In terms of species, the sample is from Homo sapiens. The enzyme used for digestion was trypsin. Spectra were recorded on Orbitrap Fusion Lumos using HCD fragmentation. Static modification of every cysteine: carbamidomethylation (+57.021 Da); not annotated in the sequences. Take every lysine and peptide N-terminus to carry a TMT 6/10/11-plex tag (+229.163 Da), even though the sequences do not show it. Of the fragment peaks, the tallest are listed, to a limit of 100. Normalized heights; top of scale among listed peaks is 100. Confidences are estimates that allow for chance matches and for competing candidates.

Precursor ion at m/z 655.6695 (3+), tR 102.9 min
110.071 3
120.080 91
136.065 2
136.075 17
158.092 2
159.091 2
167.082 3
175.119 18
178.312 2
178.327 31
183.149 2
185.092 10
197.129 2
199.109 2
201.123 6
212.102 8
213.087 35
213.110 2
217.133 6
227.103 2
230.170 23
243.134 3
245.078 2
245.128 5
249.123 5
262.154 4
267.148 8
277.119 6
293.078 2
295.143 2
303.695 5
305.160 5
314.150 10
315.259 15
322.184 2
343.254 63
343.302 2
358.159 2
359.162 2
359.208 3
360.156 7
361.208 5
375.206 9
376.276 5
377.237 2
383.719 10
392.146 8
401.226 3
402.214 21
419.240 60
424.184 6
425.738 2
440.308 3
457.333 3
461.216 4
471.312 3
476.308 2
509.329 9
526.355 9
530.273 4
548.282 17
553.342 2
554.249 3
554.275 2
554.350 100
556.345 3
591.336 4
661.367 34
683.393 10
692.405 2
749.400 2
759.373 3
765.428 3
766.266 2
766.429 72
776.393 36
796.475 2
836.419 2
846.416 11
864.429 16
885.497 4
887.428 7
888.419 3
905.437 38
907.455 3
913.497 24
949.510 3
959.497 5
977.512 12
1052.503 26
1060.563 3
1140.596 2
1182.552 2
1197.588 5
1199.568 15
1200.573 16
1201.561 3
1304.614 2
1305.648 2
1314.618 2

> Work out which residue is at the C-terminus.
Residue: arginine (R).

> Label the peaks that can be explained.
175.119 is y(1) +R | 322.184 is y(2) +F | 419.240 is y(3) +P | 548.282 is y(4) +E | 661.367 is y(5) +L | 776.393 is y(6) +D | 905.437 is y(7) +E | 1052.503 is y(8) +F | 1199.568 is y(9) +F | 343.254 is b(1) +I | 440.308 is b(2) +P | 554.350 is b(3) +N | 766.429 is b(5) +PD | 913.497 is b(6) +F | 1060.563 is b(7) +F | 158.092 is y(1)-NH3 | 305.160 is y(2)-NH3 | 401.226 is y(3)-H2O | 402.214 is y(3)-NH3 | 530.273 is y(4)-H2O | 759.373 is y(6)-NH3 | 887.428 is y(7)-H2O | 1182.552 is y(9)-NH3 | 749.400 is b(5)-NH3 | 315.259 is a(1) | 526.355 is a(3) | 885.497 is a(6) | 185.092 is internal-PD-CO | 199.109 is internal-EP-CO | 212.102 is internal-PN | 213.087 is internal-PD | 217.133 is internal-PF-CO | 227.103 is internal-EP | 243.134 is internal-LE | 245.078 is internal-ED | 245.128 is internal-PF | 249.123 is internal-FE-CO | 267.148 is internal-FF-CO | 277.119 is internal-FE | 295.143 is internal-FF | 358.159 is internal-EDL | 360.156 is internal-PDF | 392.146 is internal-FED | 424.184 is internal-FFE | 120.080 is Imm-F | 230.170 is whole tag | 1200.573 is y(9) M+1

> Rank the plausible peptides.
IPNPDFFEDLEPFR
Assignment confidence: confident, 99%

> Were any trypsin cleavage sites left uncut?
Zero.

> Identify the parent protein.
Calnexin (CANX, P27824), residues 402 to 415.